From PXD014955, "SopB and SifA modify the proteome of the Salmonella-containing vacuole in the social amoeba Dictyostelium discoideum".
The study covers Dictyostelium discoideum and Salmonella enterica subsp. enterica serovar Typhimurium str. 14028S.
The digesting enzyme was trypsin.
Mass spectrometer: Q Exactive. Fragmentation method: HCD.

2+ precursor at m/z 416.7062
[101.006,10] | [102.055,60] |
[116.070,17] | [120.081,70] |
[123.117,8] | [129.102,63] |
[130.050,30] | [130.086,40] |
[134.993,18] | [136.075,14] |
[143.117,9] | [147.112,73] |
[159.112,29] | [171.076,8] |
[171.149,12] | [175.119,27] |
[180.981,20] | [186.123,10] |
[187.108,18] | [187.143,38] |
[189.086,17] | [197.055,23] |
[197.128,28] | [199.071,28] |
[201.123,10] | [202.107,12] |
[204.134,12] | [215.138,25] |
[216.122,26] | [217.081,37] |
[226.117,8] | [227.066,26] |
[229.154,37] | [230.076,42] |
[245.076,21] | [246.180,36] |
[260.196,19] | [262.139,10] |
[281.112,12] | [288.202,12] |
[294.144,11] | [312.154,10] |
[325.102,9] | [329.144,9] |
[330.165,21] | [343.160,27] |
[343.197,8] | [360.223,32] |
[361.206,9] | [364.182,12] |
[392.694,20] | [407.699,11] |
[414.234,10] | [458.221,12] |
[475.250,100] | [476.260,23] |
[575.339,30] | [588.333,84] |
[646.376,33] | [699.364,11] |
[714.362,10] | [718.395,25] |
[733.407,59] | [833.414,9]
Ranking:
- [Formyl]-SEIDNVK (confidence 0.80)
- S[Formyl]EIDNVK (confidence 0.10)
Source protein: Keratin, type II cytoskeletal 1 (KRT1, P04264)
Location: 410-416
Neutral mass: 831.398 Da
Fragment annotation, assuming the first:
147.112  y1 +K
246.180  y2 +V
360.223  y3 +N
475.250  y4 +D
588.333  y5 +I
245.076  b2 +[Formyl]-SE
129.102  y1-H2O
130.086  y1-NH3
229.154  y2-NH3
343.197  y3-NH3
458.221  y4-NH3
699.364  y6-H2O
227.066  b2-H2O
217.081  a2
330.165  a3
407.699  precursor-H2O 2+
329.144  int(DNV)
343.160  int(IDN)
102.055  imm E